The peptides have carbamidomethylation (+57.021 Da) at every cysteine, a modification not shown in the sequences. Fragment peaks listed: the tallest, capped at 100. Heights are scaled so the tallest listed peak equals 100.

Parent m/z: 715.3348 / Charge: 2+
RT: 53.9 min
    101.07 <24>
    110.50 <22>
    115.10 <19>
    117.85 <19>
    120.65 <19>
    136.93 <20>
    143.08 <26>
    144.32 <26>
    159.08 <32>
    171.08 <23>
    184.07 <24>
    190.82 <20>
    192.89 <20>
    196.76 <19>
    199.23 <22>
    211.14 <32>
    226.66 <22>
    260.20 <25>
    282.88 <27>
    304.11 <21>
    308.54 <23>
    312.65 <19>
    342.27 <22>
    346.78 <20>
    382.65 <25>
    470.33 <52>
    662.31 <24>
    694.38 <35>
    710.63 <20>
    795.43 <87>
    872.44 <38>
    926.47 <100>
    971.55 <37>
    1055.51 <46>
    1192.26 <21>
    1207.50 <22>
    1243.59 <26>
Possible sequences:
1) STDAEMTGYVVTR | 90%
Mods: none | Formula: C59H96N16O23S | Calculated monoisotopic mass: 1428.6555 Da | Mass error: -0.3 ppm | Explained intensity: 29% | Bonds covered: 5 of 12 | Protein match: mitogen-activated protein kinase (mapk13, A0A671W2E9) | Protein positions: 171-183 | Taxon: Sparus aurata | Neutral mass: 1428.655 Da
What each peak is:
694.38 → y6
795.43 → y7
926.47 → y8
1055.51 → y9
304.11 → b3
171.08 → b2-H2O

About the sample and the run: The sample analysed here came from Sparus aurata. Sample conditions: material: skin mucus; treatment: hypoxia. Cleavage enzyme: trypsin. The data come from Q Exactive.